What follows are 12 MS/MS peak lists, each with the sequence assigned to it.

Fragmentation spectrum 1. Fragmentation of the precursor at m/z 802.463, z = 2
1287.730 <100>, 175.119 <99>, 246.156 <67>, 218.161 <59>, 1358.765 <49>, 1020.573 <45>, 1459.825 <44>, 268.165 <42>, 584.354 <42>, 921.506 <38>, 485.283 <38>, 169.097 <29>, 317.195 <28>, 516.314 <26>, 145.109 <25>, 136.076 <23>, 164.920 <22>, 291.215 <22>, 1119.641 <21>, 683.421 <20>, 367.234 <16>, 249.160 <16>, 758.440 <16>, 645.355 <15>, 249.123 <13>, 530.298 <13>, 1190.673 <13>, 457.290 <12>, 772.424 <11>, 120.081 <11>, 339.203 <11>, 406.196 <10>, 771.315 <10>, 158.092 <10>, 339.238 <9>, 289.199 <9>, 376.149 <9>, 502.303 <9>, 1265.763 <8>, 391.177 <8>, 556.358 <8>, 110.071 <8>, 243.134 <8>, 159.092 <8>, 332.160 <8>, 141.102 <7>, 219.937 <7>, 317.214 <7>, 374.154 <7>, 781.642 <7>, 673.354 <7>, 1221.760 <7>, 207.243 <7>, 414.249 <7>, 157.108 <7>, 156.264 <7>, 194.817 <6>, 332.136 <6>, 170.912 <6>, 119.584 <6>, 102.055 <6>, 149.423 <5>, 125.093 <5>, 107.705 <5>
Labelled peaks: 175.119 = y1 +R | 516.314 = y4 +ILD | 645.355 = y5 +E | 758.440 = y6 +I | 921.506 = y7 +Y | 1020.573 = y8 +V | 1119.641 = y9 +V | 1190.673 = y10 +A | 1287.730 = y11 +P | 1358.765 = y12 +A | 246.156 = b1 +[iTRAQ4plex]-T | 317.195 = b2 +A | 414.249 = b3 +P | 485.283 = b4 +A | 584.354 = b5 +V | 683.421 = b6 +V | 157.108 = y1-H2O | 158.092 = y1-NH3 | 218.161 = a1 | 289.199 = a2 | 457.290 = a4 | 556.358 = a5 | 141.102 = internal AP-CO | 169.097 = internal AP | 243.134 = internal IE | 268.165 = internal PAV | 339.203 = internal APAV | 367.234 = internal PAVV | 406.196 = internal YIE | 530.298 = internal PAVVY | 102.055 = E immonium | 136.076 = Y immonium | 145.109 = intact tag
Peptide: [iTRAQ4plex]-TAPAVVYIEILDR
Match confidence: secure
Matched intensity: 75%
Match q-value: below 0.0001
Organism: Mus musculus
Neutral mass: 1602.911 Da
Residues the ladder does not order: I10-D12

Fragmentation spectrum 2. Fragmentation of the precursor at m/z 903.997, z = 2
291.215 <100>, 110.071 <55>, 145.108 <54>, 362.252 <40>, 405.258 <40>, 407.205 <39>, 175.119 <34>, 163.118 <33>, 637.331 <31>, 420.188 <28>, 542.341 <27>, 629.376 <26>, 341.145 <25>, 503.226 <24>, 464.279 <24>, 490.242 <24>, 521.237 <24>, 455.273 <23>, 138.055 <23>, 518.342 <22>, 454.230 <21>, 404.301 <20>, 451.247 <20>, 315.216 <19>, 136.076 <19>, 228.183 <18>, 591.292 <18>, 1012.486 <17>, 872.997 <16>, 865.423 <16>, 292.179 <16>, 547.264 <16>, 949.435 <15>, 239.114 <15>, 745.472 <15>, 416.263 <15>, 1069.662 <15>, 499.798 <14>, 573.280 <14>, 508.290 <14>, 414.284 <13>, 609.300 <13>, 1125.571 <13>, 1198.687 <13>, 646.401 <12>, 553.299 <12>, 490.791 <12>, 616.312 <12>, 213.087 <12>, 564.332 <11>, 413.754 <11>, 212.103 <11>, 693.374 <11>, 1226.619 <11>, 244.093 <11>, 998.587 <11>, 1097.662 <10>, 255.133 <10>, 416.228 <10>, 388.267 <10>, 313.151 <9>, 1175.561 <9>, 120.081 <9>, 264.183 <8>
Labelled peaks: 291.215 = y1 +K[iTRAQ4plex] | 405.258 = y2 +N | 518.342 = y3 +L | 646.401 = y4 +Q | 745.472 = y5 +V | 1198.687 = y9 | 292.179 = b1 +[iTRAQ4plex]-F | 407.205 = b2 +D | 609.300 = b4 +TT | 949.435 = b7 +PNE | 629.376 = y4-NH3 | 490.242 = b3-H2O | 591.292 = b4-H2O | 264.183 = a1 | 313.151 = internal TPN | 341.145 = internal PNE | 454.230 = internal PNEL | 553.299 = internal PNELV | 120.081 = F immonium | 145.108 = intact tag
Peptide: [iTRAQ4plex]-FDTTPNELVQLNK[iTRAQ4plex]
Match confidence: secure
Matched intensity: 38%
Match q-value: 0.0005
Organism: Mus musculus
Neutral mass: 1805.979 Da
Residues the ladder does not order: P5-E7

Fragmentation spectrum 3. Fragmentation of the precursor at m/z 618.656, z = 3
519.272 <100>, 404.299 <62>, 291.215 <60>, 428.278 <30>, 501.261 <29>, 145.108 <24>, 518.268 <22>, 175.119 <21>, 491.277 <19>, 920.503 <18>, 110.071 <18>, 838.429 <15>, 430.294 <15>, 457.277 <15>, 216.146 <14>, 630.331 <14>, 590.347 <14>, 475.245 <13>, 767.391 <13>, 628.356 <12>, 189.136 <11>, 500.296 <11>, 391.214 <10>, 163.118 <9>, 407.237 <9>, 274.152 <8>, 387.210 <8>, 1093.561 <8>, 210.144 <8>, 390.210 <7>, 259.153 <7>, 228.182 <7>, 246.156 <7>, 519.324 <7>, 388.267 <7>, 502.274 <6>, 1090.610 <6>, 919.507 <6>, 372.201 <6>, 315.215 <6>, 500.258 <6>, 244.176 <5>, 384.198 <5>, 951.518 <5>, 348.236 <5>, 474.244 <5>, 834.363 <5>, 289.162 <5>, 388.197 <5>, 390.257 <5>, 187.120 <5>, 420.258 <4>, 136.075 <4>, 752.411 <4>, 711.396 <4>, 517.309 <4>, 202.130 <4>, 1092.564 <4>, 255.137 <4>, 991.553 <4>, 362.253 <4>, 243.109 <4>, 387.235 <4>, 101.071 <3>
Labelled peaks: 175.119 = y1 +R | 246.156 = y2 +A | 502.274 = y4 +QQ | 630.331 = y5 +Q | 767.391 = y6 +H | 384.198 = y6++ | 838.429 = y7 +A | 951.518 = y8 +I | 259.153 = b1 +[iTRAQ4plex]-N | 387.210 = b2 +Q | 500.296 = b3 +L | 628.356 = b4 +Q | 711.396 = b5-CH4SO | 101.071 = Q immonium | 110.071 = H immonium | 145.108 = intact tag
Peptide: [iTRAQ4plex]-NQLQM[Oxidation]QIAHQQQAR
Match confidence: secure
Matched intensity: 22%
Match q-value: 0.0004
Organism: Mus musculus
Neutral mass: 1852.946 Da
Residues the ladder does not order: M5-Q6

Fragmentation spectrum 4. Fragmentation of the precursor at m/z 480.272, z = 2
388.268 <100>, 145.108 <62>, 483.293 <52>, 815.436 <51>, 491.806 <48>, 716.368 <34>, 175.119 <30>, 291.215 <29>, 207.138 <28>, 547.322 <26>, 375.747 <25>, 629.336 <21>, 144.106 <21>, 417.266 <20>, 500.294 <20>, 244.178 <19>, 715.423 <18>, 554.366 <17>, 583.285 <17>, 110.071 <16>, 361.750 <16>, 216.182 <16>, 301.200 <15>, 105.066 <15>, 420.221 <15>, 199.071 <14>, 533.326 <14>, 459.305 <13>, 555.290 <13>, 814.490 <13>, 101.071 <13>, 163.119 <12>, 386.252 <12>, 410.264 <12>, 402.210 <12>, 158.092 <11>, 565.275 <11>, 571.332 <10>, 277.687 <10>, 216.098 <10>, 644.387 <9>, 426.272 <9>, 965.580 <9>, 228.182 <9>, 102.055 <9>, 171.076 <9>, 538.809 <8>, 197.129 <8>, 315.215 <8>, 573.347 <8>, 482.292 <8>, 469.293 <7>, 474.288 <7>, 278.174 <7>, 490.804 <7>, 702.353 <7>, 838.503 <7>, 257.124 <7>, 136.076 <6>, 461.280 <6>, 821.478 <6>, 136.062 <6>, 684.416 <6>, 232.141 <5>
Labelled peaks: 175.119 = y1 +R | 232.141 = y2 +G | 629.336 = y7 | 716.368 = y8 +S | 244.178 = b1 +[iTRAQ4plex]-V | 158.092 = y1-NH3 | 216.182 = a1 | 145.108 = intact tag
Peptide: [iTRAQ4plex]-VSPTGAAGR
Match confidence: probable
Matched intensity: 18%
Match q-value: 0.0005
Organism: Mus musculus
Neutral mass: 958.529 Da
Residues the ladder does not order: P3-A7

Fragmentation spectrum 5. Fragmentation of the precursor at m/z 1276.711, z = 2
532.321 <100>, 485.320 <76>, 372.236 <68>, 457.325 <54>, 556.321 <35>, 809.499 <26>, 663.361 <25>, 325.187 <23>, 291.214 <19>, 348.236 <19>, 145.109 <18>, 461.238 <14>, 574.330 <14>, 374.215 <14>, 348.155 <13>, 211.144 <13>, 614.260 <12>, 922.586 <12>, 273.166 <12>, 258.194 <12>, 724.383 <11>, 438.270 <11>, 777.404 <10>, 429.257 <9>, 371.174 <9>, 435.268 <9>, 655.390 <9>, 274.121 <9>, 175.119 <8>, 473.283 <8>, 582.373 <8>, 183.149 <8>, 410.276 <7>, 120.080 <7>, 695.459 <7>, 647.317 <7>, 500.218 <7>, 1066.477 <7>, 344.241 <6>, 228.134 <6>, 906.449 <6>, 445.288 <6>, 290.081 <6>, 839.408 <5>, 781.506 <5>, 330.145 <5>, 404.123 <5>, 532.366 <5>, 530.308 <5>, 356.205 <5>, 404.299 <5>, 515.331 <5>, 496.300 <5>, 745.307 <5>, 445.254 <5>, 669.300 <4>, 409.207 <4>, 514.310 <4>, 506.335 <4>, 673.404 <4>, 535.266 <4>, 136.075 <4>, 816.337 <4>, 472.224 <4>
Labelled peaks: 291.214 = y1 +K[iTRAQ4plex] | 348.236 = y2 +G | 435.268 = y3 +S | 532.321 = y4 +P | 663.361 = y5 +M | 777.404 = y6 +N | 906.449 = y7 +E | 1066.477 = y8 +C[Carbamidomethyl] | 258.194 = b1 +[iTRAQ4plex]-L | 372.236 = b2 +N | 485.320 = b3 +L | 582.373 = b4 +P | 695.459 = b5 +I | 809.499 = b6 +N | 922.586 = b7 +I | 514.310 = y4-H2O | 344.241 = a2 | 457.325 = a3 | 781.506 = a6 | 183.149 = internal LP-CO | 211.144 = internal LP | 228.134 = internal NL | 274.121 = internal LC[Carbamidomethyl] | 290.081 = internal C[Carbamidomethyl]E | 325.187 = internal NLP | 371.174 = internal PLC[Carbamidomethyl] | 404.123 = internal C[Carbamidomethyl]EN | 438.270 = internal NLPI | 500.218 = internal PLC[Carbamidomethyl]E | 614.260 = internal PLC[Carbamidomethyl]EN | 145.109 = intact tag
Peptide: [iTRAQ4plex]-LNLPINIIGLAPLC[Carbamidomethyl]ENMPSGK[iTRAQ4plex]
Match confidence: secure
Matched intensity: 70%
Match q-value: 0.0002
Organism: Mus musculus
Neutral mass: 2551.407 Da
Residues the ladder does not order: I8-L13

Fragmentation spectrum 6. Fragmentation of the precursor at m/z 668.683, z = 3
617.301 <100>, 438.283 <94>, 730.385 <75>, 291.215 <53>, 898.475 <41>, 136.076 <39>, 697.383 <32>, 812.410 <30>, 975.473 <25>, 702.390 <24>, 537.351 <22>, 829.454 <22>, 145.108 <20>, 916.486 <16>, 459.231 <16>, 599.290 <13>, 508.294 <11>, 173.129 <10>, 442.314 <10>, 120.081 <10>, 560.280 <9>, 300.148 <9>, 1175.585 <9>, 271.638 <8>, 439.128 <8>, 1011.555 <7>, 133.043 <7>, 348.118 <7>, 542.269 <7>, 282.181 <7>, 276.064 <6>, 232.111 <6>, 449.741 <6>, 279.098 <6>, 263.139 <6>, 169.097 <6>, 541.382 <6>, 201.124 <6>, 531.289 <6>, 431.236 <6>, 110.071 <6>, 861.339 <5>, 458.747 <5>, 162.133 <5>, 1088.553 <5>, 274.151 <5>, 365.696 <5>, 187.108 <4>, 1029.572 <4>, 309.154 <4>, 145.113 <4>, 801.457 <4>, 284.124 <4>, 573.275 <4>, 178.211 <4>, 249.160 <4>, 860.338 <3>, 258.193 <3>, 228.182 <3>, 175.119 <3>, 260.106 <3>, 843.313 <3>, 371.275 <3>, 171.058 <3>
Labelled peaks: 291.215 = y1 +K[iTRAQ4plex] | 438.283 = y2 +F | 537.351 = y3 +V | 697.383 = y4 +C[Carbamidomethyl] | 812.410 = y5 +D | 975.473 = y6 +Y | 1088.553 = y7 +L | 1175.585 = y8 +S | 274.151 = b1 +[iTRAQ4plex]-E | 459.231 = b3 +GQ | 560.280 = b4 +T | 617.301 = b5 +G | 730.385 = b6 +I | 829.454 = b7 +V | 916.486 = b8 +S | 1029.572 = b9 +L | 542.269 = b4-H2O | 599.290 = b5-H2O | 898.475 = b8-H2O | 1011.555 = b9-H2O | 431.236 = a3 | 702.390 = a6 | 801.457 = a7 | 169.097 = internal VS-H2O | 173.129 = internal SL-CO | 187.108 = internal VS | 201.124 = internal SL | 232.111 = internal C[Carbamidomethyl]V-CO | 260.106 = internal C[Carbamidomethyl]V | 276.064 = internal DC[Carbamidomethyl] | 279.098 = internal YD | 439.128 = internal YDC[Carbamidomethyl] | 120.081 = F immonium | 133.043 = C(cam) immonium | 136.076 = Y immonium | 145.108 = intact tag
Peptide: [iTRAQ4plex]-EGQTGIVSLYDC[Carbamidomethyl]VFK[iTRAQ4plex]
Match confidence: secure
Matched intensity: 84%
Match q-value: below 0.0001
Organism: Mus musculus
Neutral mass: 2003.027 Da
Residues the ladder does not order: G2-Q3

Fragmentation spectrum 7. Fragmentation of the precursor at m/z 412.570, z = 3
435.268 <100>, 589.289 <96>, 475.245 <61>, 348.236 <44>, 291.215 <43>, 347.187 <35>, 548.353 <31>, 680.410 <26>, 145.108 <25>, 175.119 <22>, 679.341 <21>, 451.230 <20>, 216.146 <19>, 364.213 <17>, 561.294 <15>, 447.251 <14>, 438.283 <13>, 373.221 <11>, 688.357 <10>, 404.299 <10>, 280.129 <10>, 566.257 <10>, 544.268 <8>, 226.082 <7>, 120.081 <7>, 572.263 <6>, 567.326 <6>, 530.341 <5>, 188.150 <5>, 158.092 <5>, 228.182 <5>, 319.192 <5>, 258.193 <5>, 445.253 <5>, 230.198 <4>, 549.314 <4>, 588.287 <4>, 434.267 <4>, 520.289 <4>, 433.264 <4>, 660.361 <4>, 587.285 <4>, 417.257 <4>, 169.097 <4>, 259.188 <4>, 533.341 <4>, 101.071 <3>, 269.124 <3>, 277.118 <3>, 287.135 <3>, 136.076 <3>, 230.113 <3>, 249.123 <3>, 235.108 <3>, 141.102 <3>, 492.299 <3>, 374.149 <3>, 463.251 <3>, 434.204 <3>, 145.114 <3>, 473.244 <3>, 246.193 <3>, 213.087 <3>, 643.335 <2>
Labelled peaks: 291.215 = y1 +K[iTRAQ4plex] | 348.236 = y2 +G | 435.268 = y3 +S | 548.353 = y4 +L | 216.146 = b1 +[iTRAQ4plex]-A | 347.187 = b2 +M | 475.245 = b3 +Q | 589.289 = b4 +N | 688.357 = b5 +V | 417.257 = y3-H2O | 530.341 = y4-H2O | 572.263 = b4-NH3 | 188.150 = a1 | 319.192 = a2 | 447.251 = a3 | 561.294 = a4 | 660.361 = a5 | 374.149 = internal MQN | 101.071 = Q immonium | 145.108 = intact tag
Peptide: [iTRAQ4plex]-AMQNVLSGK[iTRAQ4plex]
Match confidence: secure
Matched intensity: 64%
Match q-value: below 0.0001
Organism: Mus musculus
Neutral mass: 1234.688 Da
Residues the ladder does not order: none

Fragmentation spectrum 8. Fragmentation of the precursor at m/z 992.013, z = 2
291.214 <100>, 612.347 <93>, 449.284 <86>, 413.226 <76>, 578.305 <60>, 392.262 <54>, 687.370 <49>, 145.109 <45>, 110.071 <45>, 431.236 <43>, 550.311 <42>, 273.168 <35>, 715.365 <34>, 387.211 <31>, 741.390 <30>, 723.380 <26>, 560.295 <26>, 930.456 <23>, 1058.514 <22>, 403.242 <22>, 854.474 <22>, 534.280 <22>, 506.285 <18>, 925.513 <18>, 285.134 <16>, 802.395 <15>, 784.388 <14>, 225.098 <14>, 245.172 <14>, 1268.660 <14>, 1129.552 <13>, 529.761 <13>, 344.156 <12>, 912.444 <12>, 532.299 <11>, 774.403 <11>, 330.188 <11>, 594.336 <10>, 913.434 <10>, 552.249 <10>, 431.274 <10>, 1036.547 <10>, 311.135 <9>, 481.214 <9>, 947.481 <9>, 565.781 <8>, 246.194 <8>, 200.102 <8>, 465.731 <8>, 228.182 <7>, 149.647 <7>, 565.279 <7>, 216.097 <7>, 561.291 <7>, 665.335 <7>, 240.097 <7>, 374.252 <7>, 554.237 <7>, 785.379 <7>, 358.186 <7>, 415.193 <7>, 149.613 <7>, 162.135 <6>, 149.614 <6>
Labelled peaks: 291.214 = y1 +K[iTRAQ4plex] | 392.262 = y2 +T | 449.284 = y3 +G | 612.347 = y4 +Y | 741.390 = y5 +E | 854.474 = y6 +L | 925.513 = y7 +A | 1268.660 = y10 +SQQ | 273.168 = b1 +[iTRAQ4plex]-Q | 330.188 = b2 +G | 431.236 = b3 +T | 578.305 = b4 +F | 715.365 = b5 +H | 802.395 = b6 +S | 930.456 = b7 +Q | 465.731 = b7++ | 1058.514 = b8 +Q | 529.761 = b8++ | 1129.552 = b9 +A | 565.279 = b9++ | 374.252 = y2-H2O | 431.274 = y3-H2O | 594.336 = y4-H2O | 723.380 = y5-H2O | 1036.547 = y8-NH3 | 413.226 = b3-H2O | 560.295 = b4-H2O | 784.388 = b6-H2O | 912.444 = b7-H2O | 913.434 = b7-NH3 | 245.172 = a1 | 403.242 = a3 | 550.311 = a4 | 687.370 = a5 | 774.403 = a6 | 200.102 = internal QA | 216.097 = internal SQ | 225.098 = internal HS | 285.134 = internal FH | 344.156 = internal SQQ | 415.193 = internal SQQA | 481.214 = internal HSQQ | 110.071 = H immonium | 145.109 = intact tag | 565.781 = b9++ 13C
Peptide: [iTRAQ4plex]-QGTFHSQQALEYGTK[iTRAQ4plex]
Match confidence: secure
Matched intensity: 86%
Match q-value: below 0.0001
Organism: Mus musculus
Neutral mass: 1982.011 Da
Residues the ladder does not order: none

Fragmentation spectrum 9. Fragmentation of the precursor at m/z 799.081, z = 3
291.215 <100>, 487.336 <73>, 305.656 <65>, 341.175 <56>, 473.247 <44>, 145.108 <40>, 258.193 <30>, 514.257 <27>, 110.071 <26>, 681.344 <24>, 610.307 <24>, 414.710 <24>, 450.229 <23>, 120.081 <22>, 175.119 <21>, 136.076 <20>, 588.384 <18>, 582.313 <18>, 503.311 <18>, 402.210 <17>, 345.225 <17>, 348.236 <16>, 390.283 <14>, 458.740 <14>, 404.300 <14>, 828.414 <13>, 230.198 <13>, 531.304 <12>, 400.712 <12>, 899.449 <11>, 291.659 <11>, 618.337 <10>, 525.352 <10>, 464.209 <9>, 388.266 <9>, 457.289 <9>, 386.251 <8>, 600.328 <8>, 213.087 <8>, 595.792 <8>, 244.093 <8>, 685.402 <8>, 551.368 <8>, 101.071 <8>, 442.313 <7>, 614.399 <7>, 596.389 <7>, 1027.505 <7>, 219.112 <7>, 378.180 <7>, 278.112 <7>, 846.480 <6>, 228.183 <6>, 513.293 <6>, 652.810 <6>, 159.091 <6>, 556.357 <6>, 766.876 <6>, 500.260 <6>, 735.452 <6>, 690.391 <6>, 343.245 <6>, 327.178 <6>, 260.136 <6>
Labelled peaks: 291.215 = y1 +K[iTRAQ4plex] | 390.283 = y2 +V | 487.336 = y3 +P | 588.384 = y4 +T | 735.452 = y5 +F | 402.210 = b3 +[iTRAQ4plex]-EGA | 473.247 = b4 +A | 610.307 = b5 +H | 305.656 = b5++ | 681.344 = b6 +A | 341.175 = b6++ | 828.414 = b7 +F | 414.710 = b7++ | 899.449 = b8 +A | 450.229 = b8++ | 1027.505 = b9 +Q | 514.257 = b9++ | 595.792 = b10++ +Y | 652.810 = b11++ +N | 846.480 = y6-NH3 | 582.313 = a5 | 219.112 = internal AF | 244.093 = internal DQ | 278.112 = internal YN | 101.071 = Q immonium | 110.071 = H immonium | 120.081 = F immonium | 136.076 = Y immonium | 145.108 = intact tag
Peptide: [iTRAQ4plex]-EGAAHAFAQYNLDQFTPVK[iTRAQ4plex]
Match confidence: secure
Matched intensity: 67%
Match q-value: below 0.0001
Organism: Mus musculus
Neutral mass: 2394.221 Da
Residues the ladder does not order: E1-A3, L12-Q14

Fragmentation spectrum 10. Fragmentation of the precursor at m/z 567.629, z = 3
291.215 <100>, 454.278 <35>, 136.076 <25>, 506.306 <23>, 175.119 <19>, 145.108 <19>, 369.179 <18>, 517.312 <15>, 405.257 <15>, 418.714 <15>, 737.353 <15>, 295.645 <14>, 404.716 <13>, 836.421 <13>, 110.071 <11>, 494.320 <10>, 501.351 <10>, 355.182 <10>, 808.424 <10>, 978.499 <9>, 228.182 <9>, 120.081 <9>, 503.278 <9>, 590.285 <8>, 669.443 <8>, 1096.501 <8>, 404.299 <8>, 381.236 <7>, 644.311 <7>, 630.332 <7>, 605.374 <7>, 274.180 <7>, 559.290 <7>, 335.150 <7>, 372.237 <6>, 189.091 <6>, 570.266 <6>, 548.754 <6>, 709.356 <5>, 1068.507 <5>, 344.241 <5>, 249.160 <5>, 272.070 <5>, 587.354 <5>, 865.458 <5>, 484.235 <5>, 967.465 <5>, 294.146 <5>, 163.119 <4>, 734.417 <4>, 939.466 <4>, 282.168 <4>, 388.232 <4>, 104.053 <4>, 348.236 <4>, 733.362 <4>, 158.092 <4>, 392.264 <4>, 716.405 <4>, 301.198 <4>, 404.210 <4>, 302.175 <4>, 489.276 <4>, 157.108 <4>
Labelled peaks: 291.215 = y1 +K[iTRAQ4plex] | 405.257 = y2 +N | 506.306 = y3 +T | 605.374 = y4 +V | 734.417 = y5 +E | 865.458 = y6 +M | 590.285 = b3 +[iTRAQ4plex]-RC[Carbamidomethyl]E | 295.645 = b3++ | 737.353 = b4 +F | 369.179 = b4++ | 836.421 = b5 +V | 418.714 = b5++ | 967.465 = b6 +M | 484.235 = b6++ | 1096.501 = b7 +E | 548.754 = b7++ | 388.232 = y2-NH3 | 489.276 = y3-NH3 | 716.405 = y5-H2O | 709.356 = a4 | 808.424 = a5 | 939.466 = a6 | 1068.507 = a7 | 104.053 = M immonium | 120.081 = F immonium | 145.108 = intact tag
Peptide: [iTRAQ4plex]-RC[Carbamidomethyl]EFVMEVTNK[iTRAQ4plex]
Match confidence: secure
Matched intensity: 51%
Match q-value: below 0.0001
Organism: Mus musculus
Neutral mass: 1699.865 Da
Residues the ladder does not order: R1-E3

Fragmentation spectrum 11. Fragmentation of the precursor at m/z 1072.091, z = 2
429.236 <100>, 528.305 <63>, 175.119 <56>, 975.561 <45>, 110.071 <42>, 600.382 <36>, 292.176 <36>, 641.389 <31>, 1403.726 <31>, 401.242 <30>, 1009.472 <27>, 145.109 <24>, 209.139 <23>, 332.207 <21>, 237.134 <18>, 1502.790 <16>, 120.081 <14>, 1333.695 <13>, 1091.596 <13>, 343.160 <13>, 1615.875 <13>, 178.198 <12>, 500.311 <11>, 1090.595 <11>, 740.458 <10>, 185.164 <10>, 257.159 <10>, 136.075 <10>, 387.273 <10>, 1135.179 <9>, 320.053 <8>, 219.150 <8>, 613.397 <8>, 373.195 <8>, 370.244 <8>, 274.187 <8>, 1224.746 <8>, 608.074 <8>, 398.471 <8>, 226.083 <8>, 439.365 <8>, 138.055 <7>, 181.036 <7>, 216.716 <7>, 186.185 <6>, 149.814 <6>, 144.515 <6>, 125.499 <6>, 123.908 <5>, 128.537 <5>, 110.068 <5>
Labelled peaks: 175.119 = y1 +R | 274.187 = y2 +V | 387.273 = y3 +L | 600.382 = y5 +NV | 975.561 = y8 +FVE | 1090.595 = y9 +D | 1403.726 = y12 +ANQ | 1502.790 = y13 +V | 1615.875 = y14 +L | 292.176 = b1 +[iTRAQ4plex]-F | 429.236 = b2 +H | 528.305 = b3 +V | 641.389 = b4 +L | 740.458 = b5 +V | 257.159 = y2-NH3 | 370.244 = y3-NH3 | 401.242 = a2 | 500.311 = a3 | 613.397 = a4 | 209.139 = internal HV-CO | 237.134 = internal HV | 343.160 = internal VEN | 110.071 = H immonium | 120.081 = F immonium | 145.109 = intact tag | 1091.596 = y9 13C
Peptide: [iTRAQ4plex]-FHVLVANQDFVENVLVR
Match confidence: secure
Matched intensity: 75%
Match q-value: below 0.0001
Organism: Mus musculus
Neutral mass: 2142.167 Da
Residues the ladder does not order: A6-Q8, F10-E12, N13-V14

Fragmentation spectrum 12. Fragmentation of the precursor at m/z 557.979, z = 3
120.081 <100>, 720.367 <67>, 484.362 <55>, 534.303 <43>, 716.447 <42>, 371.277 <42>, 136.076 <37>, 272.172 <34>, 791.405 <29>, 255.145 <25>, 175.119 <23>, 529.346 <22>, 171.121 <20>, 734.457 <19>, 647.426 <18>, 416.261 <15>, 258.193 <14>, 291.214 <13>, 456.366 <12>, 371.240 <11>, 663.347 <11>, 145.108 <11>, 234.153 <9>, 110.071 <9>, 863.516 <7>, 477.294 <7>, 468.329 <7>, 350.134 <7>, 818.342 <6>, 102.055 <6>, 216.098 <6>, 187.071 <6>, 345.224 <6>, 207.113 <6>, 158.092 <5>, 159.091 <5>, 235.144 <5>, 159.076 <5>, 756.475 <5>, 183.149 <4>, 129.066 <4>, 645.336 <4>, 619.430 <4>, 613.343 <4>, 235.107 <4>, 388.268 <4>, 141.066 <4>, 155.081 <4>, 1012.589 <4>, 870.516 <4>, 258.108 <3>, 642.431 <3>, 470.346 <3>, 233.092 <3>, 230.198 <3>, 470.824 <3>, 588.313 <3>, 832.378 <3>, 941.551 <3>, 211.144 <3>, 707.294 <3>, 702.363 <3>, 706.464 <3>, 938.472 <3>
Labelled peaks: 175.119 = y1 +R | 272.172 = y2 +P | 371.240 = y3 +V | 534.303 = y4 +Y | 663.347 = y5 +E | 720.367 = y6 +G | 791.405 = y7 +A | 938.472 = y8 +F | 258.193 = b1 +[iTRAQ4plex]-L | 371.277 = b2 +L | 484.362 = b3 +I | 647.426 = b4 +Y | 734.457 = b5 +S | 158.092 = y1-NH3 | 255.145 = y2-NH3 | 645.336 = y5-H2O | 702.363 = y6-H2O | 716.447 = b5-H2O | 863.516 = b6-H2O | 230.198 = a1 | 456.366 = a3 | 619.430 = a4 | 706.464 = a5 | 129.066 = internal AG | 159.076 = internal GE-CO | 187.071 = internal GE | 207.113 = internal SF-CO | 235.107 = internal SF | 258.108 = internal AGE | 350.134 = internal GEY | 102.055 = E immonium | 120.081 = F immonium | 136.076 = Y immonium | 145.108 = intact tag
Peptide: [iTRAQ4plex]-LLIYSFAGEYVPR
Match confidence: secure
Matched intensity: 78%
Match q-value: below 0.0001
Organism: Mus musculus
Neutral mass: 1670.915 Da
Residues the ladder does not order: none

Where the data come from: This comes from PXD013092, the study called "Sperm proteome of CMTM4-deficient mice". The material is from Mus musculus. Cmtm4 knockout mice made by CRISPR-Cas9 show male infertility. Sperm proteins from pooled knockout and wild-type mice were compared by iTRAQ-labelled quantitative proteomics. Pooled sperm proteins reduced with DTT, alkylated with iodoacetamide, trypsin digested overnight, iTRAQ labelled; analysed on a Q Exactive. Sample conditions: material: sperm; itraq mix: Cmtm4 knockout and wild type. Proteins were digested with trypsin. Spectra from Q Exactive.